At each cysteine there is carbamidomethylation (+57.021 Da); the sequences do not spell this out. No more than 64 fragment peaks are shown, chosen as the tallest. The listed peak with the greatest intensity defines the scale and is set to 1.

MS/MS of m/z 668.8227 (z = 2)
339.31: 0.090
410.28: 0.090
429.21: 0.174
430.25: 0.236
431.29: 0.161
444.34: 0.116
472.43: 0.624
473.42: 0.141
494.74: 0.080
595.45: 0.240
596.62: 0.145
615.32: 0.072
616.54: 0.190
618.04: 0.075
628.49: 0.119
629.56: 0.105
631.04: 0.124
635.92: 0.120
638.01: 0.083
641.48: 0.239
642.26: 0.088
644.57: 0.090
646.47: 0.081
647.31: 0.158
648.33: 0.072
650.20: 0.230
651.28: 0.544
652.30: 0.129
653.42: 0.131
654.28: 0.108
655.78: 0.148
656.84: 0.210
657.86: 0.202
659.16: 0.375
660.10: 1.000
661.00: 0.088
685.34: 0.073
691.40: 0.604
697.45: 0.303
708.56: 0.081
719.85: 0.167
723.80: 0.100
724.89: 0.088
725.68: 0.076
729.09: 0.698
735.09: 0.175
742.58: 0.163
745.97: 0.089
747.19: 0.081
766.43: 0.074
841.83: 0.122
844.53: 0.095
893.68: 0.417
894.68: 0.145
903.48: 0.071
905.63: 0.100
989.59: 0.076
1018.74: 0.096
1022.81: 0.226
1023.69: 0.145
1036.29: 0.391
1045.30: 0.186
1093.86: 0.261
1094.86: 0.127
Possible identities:
1) DQAEGQIYIDGK: 0.99
Modified residues: none
Molecular formula: C57H89N15O22
Share of listed intensity explained: 26%
Observed mass: 1335.631 Da
Order taken from the database: D1-Q2, G5-Q6, D10-K12
Explained peaks: p-H2O^2 = 660.10; y8 = 893.68; y10 = 1093.86; y5 = 595.45; y9 = 1022.81; b7 = 742.58; y9 M+1 = 1023.69; y8 M+1 = 894.68; y10 M+1 = 1094.86; b4 = 444.34; b8 = 905.63; b9 = 1018.74; y6 = 708.56

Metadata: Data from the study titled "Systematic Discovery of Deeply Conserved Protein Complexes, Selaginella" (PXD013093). The sample material stems from Selaginella moellendorffii. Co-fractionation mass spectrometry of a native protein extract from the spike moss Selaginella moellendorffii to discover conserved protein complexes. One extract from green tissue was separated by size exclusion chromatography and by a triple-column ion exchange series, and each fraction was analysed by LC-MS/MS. Conditions of this sample: run type: fraction series; material: green tissue; extract: native protein extract, size exclusion chromatography; fraction: SEC fraction 30. Digestion of the proteins employed trypsin. Instrument used: Orbitrap Fusion Lumos. Low-resolution MS/MS; allow 0.5 m/z on fragment masses.